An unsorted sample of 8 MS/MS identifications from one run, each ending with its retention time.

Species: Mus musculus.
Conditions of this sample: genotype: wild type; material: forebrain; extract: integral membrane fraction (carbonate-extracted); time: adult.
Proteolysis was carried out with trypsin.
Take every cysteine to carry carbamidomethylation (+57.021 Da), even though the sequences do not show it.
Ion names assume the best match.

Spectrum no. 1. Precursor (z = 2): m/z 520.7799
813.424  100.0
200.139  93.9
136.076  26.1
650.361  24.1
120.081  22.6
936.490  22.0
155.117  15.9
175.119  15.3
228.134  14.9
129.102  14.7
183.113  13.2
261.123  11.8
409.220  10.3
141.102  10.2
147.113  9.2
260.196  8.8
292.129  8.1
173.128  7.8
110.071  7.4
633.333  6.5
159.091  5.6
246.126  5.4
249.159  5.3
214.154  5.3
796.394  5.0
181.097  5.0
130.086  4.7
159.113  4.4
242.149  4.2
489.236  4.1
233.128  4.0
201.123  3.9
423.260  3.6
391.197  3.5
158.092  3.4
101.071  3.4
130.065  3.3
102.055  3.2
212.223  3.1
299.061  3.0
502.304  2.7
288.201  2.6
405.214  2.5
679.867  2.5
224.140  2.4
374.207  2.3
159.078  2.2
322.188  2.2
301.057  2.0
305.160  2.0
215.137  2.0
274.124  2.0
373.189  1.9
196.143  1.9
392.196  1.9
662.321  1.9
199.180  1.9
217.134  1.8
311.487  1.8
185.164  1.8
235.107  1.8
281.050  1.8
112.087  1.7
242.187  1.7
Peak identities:
y1	175.119
y2	322.188
y3	409.220
y5	650.361
y6	813.424
b2	228.134
b3	391.197
y1-17	158.092
y2-17	305.160
y3-17	392.196
y5-17	633.333
y6-17	796.394
b3-18	373.189
a2	200.139
int. LS-28	173.128
int. LS-18	183.113
int. LS	201.123
int. QL-28	214.154
int. SF	235.107
int. QL	242.149
int. YQ	292.129
int. IYQ	405.214
Imm-Q	101.071
Imm-R-17	112.087
Imm-F	120.081
Imm-Y	136.076
Possible sequences:
#1 NIYQLSFR 98%
Eluted at 91.9 min

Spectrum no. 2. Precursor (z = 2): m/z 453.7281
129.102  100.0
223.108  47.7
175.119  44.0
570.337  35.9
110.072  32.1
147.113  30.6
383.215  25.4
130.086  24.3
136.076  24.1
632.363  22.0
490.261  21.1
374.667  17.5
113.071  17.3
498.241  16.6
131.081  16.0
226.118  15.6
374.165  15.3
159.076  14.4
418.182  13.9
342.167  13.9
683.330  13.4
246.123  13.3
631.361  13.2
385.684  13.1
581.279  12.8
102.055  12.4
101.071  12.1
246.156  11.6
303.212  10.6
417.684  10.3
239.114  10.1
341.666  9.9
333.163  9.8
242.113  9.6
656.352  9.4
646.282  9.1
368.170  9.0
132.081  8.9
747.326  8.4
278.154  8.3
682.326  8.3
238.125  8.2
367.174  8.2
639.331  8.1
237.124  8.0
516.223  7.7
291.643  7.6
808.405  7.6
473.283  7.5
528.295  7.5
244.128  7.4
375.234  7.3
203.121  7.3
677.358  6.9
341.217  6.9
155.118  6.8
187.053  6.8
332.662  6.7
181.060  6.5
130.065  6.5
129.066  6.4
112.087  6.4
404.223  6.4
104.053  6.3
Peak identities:
y1	147.113
y2	278.154
y4	528.295
y5	656.352
b4	516.223
y1-18	129.102
y1-17	130.086
y5-17	639.331
a2	223.108
Imm-Q	101.071
Imm-M	104.053
Imm-H	110.072
Imm-Y	136.076
Possible sequences:
#1 SYQHIMK 99%
Eluted at 30.9 min

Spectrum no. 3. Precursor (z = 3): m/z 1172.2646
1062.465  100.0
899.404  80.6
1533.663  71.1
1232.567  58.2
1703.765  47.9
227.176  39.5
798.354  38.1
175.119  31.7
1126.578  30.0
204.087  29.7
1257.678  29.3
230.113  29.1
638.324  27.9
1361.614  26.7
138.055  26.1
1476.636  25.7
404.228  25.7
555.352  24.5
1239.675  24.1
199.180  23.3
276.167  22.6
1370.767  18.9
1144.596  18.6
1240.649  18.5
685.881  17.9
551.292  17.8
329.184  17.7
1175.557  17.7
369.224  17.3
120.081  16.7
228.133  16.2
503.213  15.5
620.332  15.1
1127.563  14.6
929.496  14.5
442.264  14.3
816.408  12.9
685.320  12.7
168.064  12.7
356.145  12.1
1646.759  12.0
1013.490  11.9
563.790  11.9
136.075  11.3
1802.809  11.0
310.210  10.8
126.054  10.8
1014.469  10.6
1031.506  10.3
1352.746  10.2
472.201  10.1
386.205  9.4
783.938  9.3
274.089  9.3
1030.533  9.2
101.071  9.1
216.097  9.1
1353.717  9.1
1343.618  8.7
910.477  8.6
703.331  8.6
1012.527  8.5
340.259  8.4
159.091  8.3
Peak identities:
y1	175.119
y2	276.167
y3	404.228
y4	551.292
y5	638.324
y6	798.354
y7	899.404
y8	1062.465
y9	1175.557
y10	1232.567
y11	1361.614
y12	1476.636
y13	1533.663
y14	1646.759
y15	1703.765
y16	1802.809
b2	227.176
b3	340.259
b5	555.352
b8	910.477
b10	1144.596
b11	1257.678
b12	1370.767
y11-18	1343.618
b10-18	1126.578
b10-17	1127.563
b11-18	1239.675
b11-17	1240.649
b12-18	1352.746
b12-17	1353.717
a2	199.180
int. NT	216.097
int. IN	228.133
int. TQ	230.113
int. INT	329.184
int. PEE	356.145
int. TQVG	386.205
int. LINT	442.264
int. PEEF	503.213
int. PEEFSI	703.331
Imm-Q	101.071
Imm-F	120.081
Imm-Y	136.075
Possible sequences:
#1 LLINTPEEFSILITQVGLGDEGLYTCSFQTR 99%
Eluted at 144.9 min

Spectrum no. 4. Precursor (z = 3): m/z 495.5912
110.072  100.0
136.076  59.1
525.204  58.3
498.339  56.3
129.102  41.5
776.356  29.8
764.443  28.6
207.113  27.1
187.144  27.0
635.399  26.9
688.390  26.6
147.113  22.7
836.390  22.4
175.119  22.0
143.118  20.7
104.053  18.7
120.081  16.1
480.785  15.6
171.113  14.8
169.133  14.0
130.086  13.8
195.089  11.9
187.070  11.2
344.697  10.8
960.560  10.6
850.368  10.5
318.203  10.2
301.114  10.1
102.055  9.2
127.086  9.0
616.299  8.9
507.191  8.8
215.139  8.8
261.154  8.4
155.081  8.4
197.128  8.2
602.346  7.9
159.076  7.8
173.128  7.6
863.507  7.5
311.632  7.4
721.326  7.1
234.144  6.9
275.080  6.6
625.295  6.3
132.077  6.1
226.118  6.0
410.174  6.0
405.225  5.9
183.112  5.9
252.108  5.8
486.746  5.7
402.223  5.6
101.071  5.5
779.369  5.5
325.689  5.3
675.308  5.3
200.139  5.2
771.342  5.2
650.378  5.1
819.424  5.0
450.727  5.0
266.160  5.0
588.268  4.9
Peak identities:
y1	175.119
y4	498.339
y5	635.399
y5^2	318.203
y6	764.443
y7	863.507
y8	960.560
y8^2	480.785
b2	195.089
b3	252.108
b5	410.174
b6	525.204
b7^2	311.632
b8	721.326
b9	850.368
b6-18	507.191
int. SA	159.076
int. PV-28	169.133
int. AD	187.070
int. PV	197.128
Imm-E	102.055
Imm-H	110.072
Possible sequences:
#1 HGGSADPVEHPLLR 99%
Eluted at 49.6 min

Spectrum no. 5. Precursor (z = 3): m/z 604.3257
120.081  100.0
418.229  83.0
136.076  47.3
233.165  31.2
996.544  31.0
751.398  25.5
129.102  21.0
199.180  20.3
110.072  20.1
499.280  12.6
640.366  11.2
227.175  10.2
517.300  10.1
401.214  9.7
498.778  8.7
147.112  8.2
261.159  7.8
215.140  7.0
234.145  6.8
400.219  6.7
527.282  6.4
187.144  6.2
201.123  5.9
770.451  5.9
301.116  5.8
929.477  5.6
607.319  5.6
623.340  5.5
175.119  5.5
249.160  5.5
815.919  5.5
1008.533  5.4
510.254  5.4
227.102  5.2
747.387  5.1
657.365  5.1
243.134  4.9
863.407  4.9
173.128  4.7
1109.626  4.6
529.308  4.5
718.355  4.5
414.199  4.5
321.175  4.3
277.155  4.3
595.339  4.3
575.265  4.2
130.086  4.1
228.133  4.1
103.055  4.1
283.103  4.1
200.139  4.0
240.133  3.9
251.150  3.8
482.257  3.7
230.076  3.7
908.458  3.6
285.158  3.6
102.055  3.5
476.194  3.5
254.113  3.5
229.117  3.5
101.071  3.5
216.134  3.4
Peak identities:
y1	147.112
y2	234.145
y3	321.175
y4	418.229
y5	517.300
y7	751.398
y10	1008.533
b2	227.175
b5	527.282
b6	640.366
y1-18	129.102
y1-17	130.086
y2-18	216.134
y4-18	400.219
b5-17	510.254
b6-17	623.340
b9-18	929.477
a2	199.180
int. SL-28	173.128
int. NL-28	200.139
int. SL	201.123
int. LE-28	215.140
int. NL	228.133
int. LE	243.134
int. LY-28	249.160
int. LY	277.155
int. EGN-18	283.103
int. GNL	285.158
int. EGN	301.116
int. LEGN	414.199
Imm-E	102.055
Imm-F	120.081
Imm-Y	136.076
Possible sequences:
#1 LLEGNLYGSLFSVPSSK 99%
Probably mixed in: FLEVIKPFCAVLPEIQKPER/4 at m/z 604.09, with y1 175.119, b2 261.159, y3 401.214, y4 529.308, y5 657.365, y6 770.451, y8 996.544, y9 1109.626
Eluted at 127.6 min

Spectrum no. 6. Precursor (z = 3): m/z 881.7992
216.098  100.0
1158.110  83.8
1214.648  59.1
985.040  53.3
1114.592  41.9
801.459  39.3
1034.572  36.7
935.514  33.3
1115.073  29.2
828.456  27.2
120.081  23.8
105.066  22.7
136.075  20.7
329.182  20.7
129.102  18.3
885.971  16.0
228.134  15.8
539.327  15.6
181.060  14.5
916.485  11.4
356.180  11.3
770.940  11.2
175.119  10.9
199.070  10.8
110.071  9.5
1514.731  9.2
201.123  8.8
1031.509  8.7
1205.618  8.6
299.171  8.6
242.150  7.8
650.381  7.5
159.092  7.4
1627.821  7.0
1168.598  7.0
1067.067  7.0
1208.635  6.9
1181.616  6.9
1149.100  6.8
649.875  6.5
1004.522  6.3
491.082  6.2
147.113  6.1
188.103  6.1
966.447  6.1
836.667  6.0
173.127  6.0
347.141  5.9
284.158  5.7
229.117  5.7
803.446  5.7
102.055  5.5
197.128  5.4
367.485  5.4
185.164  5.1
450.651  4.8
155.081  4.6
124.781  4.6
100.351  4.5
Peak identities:
y1	175.119
y5	539.327
y7	801.459
y8	916.485
y11^2	649.875
y13^2	770.940
y14^2	828.456
y15^2	885.971
y16^2	935.514
y17^2	985.040
y18^2	1034.572
y19^2	1114.592
y21^2	1214.648
b2	216.098
b3	329.182
b20^2	1158.110
b2-17	199.070
b20-18^2	1149.100
a2	188.103
int. GP	155.081
int. LS-28	173.127
int. VP	197.128
int. LS	201.123
int. DI	229.117
int. QL	242.150
int. SCV	347.141
Imm-E	102.055
Imm-Y	136.075
y11^2 13C	650.381
Possible sequences:
#1 SQLSCVVVDDIERLLDYVPIGPR 99%
Eluted at 147.9 min

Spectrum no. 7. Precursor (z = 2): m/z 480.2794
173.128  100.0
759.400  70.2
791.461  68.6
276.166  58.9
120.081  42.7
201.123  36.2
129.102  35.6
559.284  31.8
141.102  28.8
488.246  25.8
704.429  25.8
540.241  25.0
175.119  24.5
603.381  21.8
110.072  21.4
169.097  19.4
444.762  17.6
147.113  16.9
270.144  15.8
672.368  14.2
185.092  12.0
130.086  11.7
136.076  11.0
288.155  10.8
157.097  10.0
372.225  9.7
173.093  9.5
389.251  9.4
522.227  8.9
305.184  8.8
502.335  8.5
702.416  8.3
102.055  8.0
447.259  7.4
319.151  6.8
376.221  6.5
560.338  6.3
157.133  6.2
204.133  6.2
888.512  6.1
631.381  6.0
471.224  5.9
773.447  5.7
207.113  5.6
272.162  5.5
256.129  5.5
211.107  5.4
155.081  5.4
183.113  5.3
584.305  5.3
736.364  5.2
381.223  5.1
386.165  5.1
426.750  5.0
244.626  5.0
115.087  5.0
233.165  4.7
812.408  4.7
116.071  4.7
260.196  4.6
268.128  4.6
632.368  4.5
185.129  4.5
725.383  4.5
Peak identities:
y1	175.119
y3	389.251
y4	502.335
y5	603.381
y6	704.429
y7	791.461
y8	888.512
y8^2	444.762
b2	169.097
b3	256.129
y3-17	372.225
y7-18	773.447
a2	141.102
Possible sequences:
#1 APSTTLTLR 99%
Eluted at 57.2 min

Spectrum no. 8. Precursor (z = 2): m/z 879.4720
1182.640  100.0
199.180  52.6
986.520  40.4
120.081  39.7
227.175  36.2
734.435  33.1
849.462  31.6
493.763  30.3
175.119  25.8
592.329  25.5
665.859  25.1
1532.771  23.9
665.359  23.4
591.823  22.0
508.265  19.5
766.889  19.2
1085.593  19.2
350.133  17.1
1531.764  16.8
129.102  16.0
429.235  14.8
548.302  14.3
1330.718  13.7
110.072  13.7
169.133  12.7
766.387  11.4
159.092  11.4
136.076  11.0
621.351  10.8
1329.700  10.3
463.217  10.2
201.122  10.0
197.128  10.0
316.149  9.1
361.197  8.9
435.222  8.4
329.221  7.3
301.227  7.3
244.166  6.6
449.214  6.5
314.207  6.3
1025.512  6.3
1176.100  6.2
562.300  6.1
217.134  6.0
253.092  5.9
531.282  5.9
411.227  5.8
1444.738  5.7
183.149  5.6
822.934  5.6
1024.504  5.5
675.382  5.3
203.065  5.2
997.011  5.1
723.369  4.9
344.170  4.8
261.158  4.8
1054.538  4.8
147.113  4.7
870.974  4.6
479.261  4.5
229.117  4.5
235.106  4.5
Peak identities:
y1	175.119
y2	361.197
y3	508.265
y4	621.351
y5	734.435
y6	849.462
y7	986.520
y7^2	493.763
y8	1085.593
y9	1182.640
y9^2	591.823
y10	1329.700
y10^2	665.359
y11	1444.738
y12	1531.764
y12^2	766.387
y13^2	822.934
b2	227.175
b3	314.207
b4	429.235
b9	1024.504
y2-17	344.170
b4-18	411.227
a2	199.180
int. PV-28	169.133
int. PV	197.128
int. LS	201.122
int. SD	203.065
int. DL	229.117
int. HD	253.092
int. IF	261.158
int. LSD	316.149
int. SDF	350.133
int. PVHD	449.214
int. LSDF	463.217
int. HDLI	479.261
int. PVHDL	562.300
int. PVHDLI	675.382
Imm-H	110.072
Imm-F	120.081
Imm-W	159.092
y9^2 13C	592.329
y10^2 13C	665.859
y12^2 13C	766.889
b9 13C	1025.512
y12 13C	1532.771
Possible sequences:
#1 LLSDFPVHDLIFWR 99%
Eluted at 137.0 min